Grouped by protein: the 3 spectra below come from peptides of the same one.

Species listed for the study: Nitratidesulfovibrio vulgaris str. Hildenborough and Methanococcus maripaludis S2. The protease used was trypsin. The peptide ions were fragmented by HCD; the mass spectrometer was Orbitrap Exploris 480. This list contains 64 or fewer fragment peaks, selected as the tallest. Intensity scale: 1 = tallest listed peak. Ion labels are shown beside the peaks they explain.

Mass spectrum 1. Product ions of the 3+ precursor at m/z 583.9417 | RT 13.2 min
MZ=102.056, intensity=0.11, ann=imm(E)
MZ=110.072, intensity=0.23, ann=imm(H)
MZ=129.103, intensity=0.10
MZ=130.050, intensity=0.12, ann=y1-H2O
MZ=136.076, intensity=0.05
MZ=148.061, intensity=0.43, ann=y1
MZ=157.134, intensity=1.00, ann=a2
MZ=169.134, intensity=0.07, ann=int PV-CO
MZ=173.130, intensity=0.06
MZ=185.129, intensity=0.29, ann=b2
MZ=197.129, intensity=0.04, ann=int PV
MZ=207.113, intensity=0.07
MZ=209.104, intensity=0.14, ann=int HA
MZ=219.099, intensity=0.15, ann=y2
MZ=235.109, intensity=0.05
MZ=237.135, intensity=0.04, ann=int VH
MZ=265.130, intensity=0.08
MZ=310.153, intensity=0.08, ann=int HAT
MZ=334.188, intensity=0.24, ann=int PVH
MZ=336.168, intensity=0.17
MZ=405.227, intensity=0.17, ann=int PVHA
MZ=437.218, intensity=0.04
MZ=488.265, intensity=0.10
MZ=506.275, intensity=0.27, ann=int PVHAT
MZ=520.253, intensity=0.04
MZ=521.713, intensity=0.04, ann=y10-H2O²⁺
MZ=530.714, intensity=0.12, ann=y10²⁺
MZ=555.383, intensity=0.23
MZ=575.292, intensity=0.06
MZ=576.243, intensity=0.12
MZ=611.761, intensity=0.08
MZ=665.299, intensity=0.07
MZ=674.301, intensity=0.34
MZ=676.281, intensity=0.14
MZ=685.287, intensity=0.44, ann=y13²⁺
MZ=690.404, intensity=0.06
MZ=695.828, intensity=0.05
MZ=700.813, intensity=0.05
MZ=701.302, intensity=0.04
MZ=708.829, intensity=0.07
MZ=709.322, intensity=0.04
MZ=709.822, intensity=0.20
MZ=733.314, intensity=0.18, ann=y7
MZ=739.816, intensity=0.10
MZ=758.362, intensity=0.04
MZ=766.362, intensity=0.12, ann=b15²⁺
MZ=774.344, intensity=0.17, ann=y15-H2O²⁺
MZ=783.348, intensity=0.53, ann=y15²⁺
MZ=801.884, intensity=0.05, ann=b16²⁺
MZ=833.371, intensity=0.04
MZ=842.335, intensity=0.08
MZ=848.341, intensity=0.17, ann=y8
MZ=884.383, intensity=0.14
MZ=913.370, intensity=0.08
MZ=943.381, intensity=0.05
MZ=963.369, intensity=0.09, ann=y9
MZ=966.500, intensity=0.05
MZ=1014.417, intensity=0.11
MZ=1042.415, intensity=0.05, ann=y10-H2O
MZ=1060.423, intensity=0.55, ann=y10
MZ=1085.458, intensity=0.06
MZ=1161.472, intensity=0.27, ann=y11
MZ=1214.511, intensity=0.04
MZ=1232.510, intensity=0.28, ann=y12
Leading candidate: ALPVHATPDDGRDGEAE (0.99)

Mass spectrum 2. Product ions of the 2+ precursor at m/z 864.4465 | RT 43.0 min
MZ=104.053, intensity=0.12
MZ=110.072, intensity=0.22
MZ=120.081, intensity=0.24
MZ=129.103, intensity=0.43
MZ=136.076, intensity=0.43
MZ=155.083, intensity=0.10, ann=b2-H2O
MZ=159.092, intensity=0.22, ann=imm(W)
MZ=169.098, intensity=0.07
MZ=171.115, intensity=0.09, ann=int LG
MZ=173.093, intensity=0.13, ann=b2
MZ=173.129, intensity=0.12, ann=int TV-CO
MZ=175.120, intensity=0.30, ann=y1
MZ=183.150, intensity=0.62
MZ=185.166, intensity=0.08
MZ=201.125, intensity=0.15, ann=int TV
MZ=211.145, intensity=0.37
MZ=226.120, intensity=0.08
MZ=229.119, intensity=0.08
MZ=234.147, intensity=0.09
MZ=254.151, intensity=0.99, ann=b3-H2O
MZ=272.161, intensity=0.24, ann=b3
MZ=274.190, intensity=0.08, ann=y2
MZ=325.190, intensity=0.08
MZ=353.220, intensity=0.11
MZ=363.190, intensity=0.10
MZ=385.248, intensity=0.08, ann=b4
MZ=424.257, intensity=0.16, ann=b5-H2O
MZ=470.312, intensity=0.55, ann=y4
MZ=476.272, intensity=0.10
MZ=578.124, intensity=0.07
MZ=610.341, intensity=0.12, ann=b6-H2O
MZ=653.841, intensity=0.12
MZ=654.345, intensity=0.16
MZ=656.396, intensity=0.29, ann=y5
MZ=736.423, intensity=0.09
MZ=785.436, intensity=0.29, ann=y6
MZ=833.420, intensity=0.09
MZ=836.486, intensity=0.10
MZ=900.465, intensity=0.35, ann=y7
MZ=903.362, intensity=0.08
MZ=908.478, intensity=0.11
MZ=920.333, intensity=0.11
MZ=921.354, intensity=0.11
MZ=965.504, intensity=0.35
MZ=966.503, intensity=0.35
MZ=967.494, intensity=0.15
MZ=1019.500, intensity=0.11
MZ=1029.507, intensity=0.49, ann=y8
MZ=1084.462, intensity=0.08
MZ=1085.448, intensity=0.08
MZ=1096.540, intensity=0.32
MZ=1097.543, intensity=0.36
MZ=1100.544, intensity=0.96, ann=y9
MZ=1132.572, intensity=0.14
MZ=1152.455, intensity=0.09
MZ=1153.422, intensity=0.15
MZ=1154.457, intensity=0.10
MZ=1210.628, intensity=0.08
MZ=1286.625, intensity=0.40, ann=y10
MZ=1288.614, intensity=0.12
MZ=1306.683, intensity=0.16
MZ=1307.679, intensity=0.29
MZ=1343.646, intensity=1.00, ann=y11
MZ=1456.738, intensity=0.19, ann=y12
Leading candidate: ATVLGWAEDEWPVVR (0.99)

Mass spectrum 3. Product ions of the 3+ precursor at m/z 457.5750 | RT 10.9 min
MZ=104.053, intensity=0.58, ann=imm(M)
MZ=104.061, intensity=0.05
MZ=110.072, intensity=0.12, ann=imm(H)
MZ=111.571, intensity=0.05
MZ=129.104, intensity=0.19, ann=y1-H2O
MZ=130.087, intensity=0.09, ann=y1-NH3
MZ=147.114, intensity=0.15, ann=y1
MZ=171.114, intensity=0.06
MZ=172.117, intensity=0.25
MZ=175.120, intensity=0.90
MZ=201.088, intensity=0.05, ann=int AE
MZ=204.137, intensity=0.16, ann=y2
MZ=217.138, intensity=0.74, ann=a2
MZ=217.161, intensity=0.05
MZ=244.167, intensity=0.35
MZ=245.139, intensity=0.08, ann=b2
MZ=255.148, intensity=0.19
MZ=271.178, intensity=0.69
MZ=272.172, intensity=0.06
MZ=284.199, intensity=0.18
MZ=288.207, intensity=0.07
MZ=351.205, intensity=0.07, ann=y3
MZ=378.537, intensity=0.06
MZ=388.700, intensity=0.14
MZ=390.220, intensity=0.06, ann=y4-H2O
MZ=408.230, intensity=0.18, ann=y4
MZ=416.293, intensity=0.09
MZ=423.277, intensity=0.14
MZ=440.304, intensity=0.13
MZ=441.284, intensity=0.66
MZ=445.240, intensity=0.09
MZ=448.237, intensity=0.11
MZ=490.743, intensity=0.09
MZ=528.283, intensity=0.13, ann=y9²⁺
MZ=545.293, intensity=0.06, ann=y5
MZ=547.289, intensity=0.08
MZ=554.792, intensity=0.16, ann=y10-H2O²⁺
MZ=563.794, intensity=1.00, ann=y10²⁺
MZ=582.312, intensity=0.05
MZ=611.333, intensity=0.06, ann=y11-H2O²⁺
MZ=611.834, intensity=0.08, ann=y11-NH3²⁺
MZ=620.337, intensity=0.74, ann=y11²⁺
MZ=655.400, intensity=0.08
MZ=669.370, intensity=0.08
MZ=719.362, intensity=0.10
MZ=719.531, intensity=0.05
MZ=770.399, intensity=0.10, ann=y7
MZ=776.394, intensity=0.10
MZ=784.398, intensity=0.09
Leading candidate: MLAERPQHGFGK (0.99)

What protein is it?
Thil AANH domain-containing protein (DVU_1091, Q72D39, Nitratidesulfovibrio vulgaris).

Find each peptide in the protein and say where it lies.
MLAERPQHGFGK (71-82), ATVLGWAEDEWPVVR (327-341), ALPVHATPDDGRDGEAE (352-368).

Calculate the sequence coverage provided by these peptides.
44 of the 368 residues, or 12%.